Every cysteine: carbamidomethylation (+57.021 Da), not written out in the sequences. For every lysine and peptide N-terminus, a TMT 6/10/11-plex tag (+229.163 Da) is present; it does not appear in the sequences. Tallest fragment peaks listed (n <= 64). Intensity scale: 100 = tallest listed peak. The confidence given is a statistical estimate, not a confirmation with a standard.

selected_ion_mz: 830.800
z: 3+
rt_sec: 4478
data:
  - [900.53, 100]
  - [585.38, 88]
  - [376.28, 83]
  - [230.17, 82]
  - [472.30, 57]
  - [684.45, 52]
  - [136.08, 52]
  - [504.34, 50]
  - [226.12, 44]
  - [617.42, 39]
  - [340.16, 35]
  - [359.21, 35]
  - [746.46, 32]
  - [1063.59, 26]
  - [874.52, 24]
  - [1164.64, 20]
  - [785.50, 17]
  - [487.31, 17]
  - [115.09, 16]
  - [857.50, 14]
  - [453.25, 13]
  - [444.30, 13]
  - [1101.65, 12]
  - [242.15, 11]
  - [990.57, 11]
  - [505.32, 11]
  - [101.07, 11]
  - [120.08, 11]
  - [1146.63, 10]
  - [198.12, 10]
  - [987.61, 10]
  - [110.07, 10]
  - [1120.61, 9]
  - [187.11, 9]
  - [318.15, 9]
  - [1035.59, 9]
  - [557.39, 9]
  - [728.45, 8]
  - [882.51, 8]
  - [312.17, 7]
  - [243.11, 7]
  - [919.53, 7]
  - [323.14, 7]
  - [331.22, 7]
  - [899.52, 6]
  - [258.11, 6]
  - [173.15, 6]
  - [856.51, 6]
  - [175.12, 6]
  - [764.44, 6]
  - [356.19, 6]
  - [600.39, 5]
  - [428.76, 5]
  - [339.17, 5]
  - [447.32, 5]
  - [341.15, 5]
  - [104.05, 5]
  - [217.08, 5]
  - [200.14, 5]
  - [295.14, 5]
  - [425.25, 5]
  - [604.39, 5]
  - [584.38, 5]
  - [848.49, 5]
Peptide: EIIVTDYTPQNLQELQK (secure, 99%)
Modifications: only the fixed ones; Formula: C106[13C]8H186N24[15N]2O35; Calculated mass: 2489.3783 Da; Bonds covered: 15 of 16; From protein: Indolethylamine N-methyltransferase (Inmt, P40936); Taxon: Mus musculus
Interpreted peaks: immonium Q (101.07); immonium Y (136.08); int PQ-CO (198.12); int TD (217.08); int PQ (226.12); whole tag (230.17); int LQ (242.15); int QN (243.11); int QE (258.11); a1 (331.22); int PQN (340.16); int QNL (356.19); b1 (359.21); y1 (376.28); y5-H2O²⁺ (428.76); a2 (444.30); int PQNL (453.25); b2 (472.30); y2-NH3 (487.31); y2 (504.34); a3 (557.39); b3 (585.38); y3-NH3 (600.39); y3 (617.42); b4 (684.45); y4-H2O (728.45); y4 (746.46); b5 (785.50); y5-H2O (856.51); y5-NH3 (857.50); y5 (874.52); b6-H2O (882.51); b6 (900.53); y6 (987.61); a7 (1035.59); b7 (1063.59); y7 (1101.65); b8-H2O (1146.63); b8 (1164.64)

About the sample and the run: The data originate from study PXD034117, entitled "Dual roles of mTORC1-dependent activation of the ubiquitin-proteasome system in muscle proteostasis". This sample is of Mus musculus origin. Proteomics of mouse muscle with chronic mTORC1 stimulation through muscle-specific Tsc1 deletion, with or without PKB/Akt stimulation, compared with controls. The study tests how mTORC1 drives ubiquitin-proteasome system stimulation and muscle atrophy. Sample conditions: material: skeletal muscle. Protease for the digest: trypsin. MS used: Q Exactive HF.